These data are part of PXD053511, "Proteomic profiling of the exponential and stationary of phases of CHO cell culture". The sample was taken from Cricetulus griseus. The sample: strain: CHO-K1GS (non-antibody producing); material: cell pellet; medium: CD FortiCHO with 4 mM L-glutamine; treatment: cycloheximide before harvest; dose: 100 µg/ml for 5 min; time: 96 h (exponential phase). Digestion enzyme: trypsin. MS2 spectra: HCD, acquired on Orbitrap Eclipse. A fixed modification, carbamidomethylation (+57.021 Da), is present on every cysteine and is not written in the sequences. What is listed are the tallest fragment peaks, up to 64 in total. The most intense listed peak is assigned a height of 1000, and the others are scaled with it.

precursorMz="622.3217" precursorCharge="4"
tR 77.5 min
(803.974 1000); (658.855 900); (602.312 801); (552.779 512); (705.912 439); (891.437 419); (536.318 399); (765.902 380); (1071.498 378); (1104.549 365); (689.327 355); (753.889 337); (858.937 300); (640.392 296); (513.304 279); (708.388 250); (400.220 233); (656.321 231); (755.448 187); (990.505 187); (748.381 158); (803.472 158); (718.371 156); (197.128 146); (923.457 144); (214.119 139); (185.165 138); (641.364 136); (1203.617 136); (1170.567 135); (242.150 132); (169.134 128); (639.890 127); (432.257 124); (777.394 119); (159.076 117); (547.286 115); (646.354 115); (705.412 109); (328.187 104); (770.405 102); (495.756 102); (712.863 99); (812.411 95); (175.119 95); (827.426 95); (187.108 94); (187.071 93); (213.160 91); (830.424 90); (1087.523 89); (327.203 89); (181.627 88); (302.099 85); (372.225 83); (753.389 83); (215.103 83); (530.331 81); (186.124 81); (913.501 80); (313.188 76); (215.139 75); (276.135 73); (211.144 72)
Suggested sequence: DKGVLQEGEDVLVNVNMVDKER, probability 99%
Calculated mass: 2485.2483 Da
Backbone bonds with an ion: 18 of 21
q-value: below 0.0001
Precursor neutral mass: 2485.258 Da
Ions assigned:
159.076	int EG-CO
175.119	y1
185.165	int VL-CO
186.124	int KG
187.071	int EG
187.108	int DV-CO
213.160	int VL
214.119	int VN
215.103	int DV
242.150	int LQ
302.099	int GED
313.188	int VNV
327.203	int LVN
328.187	int DVL
372.225	a4
400.220	b4
432.257	y3
495.756	y8 2+
513.304	b5
547.286	y4
552.779	y9 2+
602.312	y10 2+
641.364	b6
646.354	y5
658.855	y11 2+
708.388	y12 2+
748.381	y20 3+
765.902	y13 2+
770.405	b7
777.394	y6
827.426	b8
830.424	y14 2+
858.937	y15 2+
891.437	y7
923.457	y16 2+
990.505	y8
1071.498	b10
1087.523	y9-NH3
1104.549	y9
1170.567	b11
1203.617	y10